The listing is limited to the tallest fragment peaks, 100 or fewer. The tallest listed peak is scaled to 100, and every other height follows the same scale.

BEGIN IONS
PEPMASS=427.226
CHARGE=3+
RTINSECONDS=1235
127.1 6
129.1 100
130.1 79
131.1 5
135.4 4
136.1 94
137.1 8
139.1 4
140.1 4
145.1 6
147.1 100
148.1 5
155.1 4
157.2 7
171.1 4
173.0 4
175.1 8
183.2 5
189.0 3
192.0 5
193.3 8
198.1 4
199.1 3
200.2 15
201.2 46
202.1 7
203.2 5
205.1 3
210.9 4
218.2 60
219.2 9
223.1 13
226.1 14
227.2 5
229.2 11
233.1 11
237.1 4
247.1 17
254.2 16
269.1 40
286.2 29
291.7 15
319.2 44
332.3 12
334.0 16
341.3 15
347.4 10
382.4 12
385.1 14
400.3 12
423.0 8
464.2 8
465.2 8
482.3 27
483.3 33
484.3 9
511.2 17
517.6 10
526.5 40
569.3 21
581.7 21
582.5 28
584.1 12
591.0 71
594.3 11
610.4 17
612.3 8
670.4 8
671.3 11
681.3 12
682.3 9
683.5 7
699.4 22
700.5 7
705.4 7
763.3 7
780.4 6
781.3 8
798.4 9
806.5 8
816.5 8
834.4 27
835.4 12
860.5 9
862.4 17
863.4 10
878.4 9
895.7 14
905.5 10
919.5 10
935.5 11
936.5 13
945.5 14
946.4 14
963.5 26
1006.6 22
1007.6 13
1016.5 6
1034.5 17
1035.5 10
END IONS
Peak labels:
y1	147.1
y2	218.2
y3	319.2
y5	569.3
y6	670.4
y9^2	526.5
y10^2	591.0
b2	229.2
b3^2	193.3
b5	610.4
y1-18	129.1
y2-18	200.2
b6-18^2	347.4
a2	201.2
y4 or b4	482.3
y7 or b7	798.4
immonium Y	136.1
Assignment: VERPQTSYTAK
Posterior probability: 0.99
Monoisotopic mass: 1278.6568 Da
Explained intensity: 41%
Bonds covered: 8 of 10
From protein: Putative thiosulfate sulfurtransferase (MSMEG_5789, A0R4C9)
Residues: 128-138
Protein's organism: Mycolicibacterium smegmatis
Order not fixed by the main ion series: P4-Q5, S7-Y8

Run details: Species: Mycolicibacterium smegmatis. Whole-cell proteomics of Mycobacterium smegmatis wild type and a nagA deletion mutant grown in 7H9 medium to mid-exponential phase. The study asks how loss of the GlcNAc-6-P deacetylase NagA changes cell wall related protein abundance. Sample details: material: whole cells; medium: Middlebrook 7H9; time: mid-exponential phase (OD600 0.8); genotype: nagA deletion mutant. The peptides come from proteins digested with trypsin. Acquisition instrument: Orbitrap Fusion. Fragments were measured at unit resolution, so match them within 0.5 m/z.